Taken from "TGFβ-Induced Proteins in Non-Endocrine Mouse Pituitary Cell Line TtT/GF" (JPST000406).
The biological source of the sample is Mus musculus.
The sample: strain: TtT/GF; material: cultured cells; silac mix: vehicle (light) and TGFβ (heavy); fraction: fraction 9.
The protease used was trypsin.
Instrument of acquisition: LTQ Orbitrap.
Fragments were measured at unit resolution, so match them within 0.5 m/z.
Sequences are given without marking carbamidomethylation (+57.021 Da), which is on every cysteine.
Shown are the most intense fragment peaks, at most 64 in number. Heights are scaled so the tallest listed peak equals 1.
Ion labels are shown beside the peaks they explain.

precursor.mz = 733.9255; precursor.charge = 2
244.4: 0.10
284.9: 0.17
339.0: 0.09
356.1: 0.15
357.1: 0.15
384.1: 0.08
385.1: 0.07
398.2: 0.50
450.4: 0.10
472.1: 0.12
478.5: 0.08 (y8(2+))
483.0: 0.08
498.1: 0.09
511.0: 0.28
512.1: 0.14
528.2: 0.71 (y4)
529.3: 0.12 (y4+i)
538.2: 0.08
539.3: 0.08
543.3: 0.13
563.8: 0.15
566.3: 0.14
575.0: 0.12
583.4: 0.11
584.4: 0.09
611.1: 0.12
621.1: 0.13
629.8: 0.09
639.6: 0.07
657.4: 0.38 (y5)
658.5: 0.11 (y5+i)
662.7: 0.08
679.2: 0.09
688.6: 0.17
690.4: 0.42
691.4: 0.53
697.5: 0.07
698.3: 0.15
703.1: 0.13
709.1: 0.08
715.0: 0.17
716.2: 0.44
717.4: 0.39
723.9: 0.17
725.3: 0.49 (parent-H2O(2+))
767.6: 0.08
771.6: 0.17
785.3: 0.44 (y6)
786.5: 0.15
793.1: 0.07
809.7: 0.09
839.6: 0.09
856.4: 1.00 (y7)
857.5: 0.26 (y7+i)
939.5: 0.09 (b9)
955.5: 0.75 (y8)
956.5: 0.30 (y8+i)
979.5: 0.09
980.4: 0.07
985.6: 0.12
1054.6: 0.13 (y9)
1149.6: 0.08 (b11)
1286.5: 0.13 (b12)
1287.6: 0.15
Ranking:
* ILDAVVAQEPLHR(+6.02) - very strong, 99%
PTMs: a heavy SILAC label on R13
Explained intensity: 41%
Taxon: Mus musculus
Observed mass: 1465.836 Da